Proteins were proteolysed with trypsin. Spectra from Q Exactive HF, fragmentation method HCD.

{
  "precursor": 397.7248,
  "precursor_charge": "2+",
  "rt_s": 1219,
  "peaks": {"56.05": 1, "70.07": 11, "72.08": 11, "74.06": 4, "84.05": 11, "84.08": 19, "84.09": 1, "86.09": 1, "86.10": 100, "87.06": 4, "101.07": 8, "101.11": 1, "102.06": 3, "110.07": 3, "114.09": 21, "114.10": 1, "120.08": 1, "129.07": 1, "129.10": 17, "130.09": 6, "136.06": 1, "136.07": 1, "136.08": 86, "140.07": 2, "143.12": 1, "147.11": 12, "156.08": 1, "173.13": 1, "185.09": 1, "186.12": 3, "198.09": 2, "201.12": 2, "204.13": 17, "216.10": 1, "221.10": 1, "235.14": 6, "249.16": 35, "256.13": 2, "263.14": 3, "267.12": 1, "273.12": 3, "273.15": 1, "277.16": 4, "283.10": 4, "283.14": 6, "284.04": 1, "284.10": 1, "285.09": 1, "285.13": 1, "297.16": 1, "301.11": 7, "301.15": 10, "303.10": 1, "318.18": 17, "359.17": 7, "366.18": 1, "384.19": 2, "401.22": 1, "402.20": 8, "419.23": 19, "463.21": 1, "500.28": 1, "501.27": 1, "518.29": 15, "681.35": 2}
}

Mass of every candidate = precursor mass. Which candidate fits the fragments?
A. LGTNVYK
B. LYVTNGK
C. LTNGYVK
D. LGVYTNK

Select B (LYVTNGK).

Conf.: 0.99
Peak identities: 147.11 -> y(1) | 204.13 -> y(2) | 318.18 -> y(3) | 419.23 -> y(4) | 518.29 -> y(5) | 681.35 -> y(6) | 277.16 -> b(2) | 129.10 -> y(1)-H2O | 130.09 -> y(1)-NH3 | 186.12 -> y(2)-H2O | 301.15 -> y(3)-NH3 | 401.22 -> y(4)-H2O | 402.20 -> y(4)-NH3 | 500.28 -> y(5)-H2O | 249.16 -> a(2) | 173.13 -> int VT-CO | 198.09 -> int TN-H2O | 201.12 -> int VT | 216.10 -> int TN | 235.14 -> int YV-CO | 263.14 -> int YV | 273.12 -> int TNG | 72.08 -> imm V | 74.06 -> imm T | 84.08 -> imm K-NH3 | 86.10 -> imm L/I | 87.06 -> imm N | 101.11 -> imm K | 136.08 -> imm Y